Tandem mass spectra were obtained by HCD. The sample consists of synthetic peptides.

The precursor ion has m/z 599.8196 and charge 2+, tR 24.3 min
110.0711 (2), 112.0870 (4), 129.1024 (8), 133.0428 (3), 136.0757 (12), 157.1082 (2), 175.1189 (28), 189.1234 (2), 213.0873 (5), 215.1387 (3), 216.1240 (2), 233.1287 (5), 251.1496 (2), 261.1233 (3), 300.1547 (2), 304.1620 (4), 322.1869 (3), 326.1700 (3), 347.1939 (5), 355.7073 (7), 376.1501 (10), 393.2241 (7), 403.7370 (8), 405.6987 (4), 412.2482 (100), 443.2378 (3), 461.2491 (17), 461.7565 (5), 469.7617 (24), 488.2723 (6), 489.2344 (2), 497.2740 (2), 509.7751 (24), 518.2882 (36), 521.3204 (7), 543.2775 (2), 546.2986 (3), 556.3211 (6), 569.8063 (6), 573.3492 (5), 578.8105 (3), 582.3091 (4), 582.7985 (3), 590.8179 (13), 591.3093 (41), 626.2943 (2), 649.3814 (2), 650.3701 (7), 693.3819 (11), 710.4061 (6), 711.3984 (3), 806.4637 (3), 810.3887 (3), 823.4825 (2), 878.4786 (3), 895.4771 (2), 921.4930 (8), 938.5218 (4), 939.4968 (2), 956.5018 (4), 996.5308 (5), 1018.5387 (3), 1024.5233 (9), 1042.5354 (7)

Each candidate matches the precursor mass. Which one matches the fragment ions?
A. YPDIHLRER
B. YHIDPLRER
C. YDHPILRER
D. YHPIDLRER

Choice A (YPDIHLRER).

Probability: 99%
Peak assignments:
110.0711 immonium H
112.0870 immonium R-NH3
136.0757 immonium Y
157.1082 y1-H2O
175.1189 y1
213.0873 int(PD)
233.1287 a2
251.1496 int(IH)
261.1233 b2
304.1620 y2
326.1700 int(PDI)
347.1939 y5-NH3++
355.7073 y5++
376.1501 b3
403.7370 y6-NH3++
412.2482 y6++
443.2378 y3-NH3
461.2491 y7-NH3++
469.7617 y7++
489.2344 b4
509.7751 y8-NH3++
518.2882 y8++
556.3211 y4-NH3
573.3492 y4
590.8179 precursor-H2O++
591.3093 precursor-NH3++
626.2943 b5
693.3819 y5-NH3
710.4061 y5
806.4637 y6-NH3
823.4825 y6
895.4771 b7
921.4930 y7-NH3
938.5218 y7
996.5308 a8
1018.5387 y8-NH3
1024.5233 b8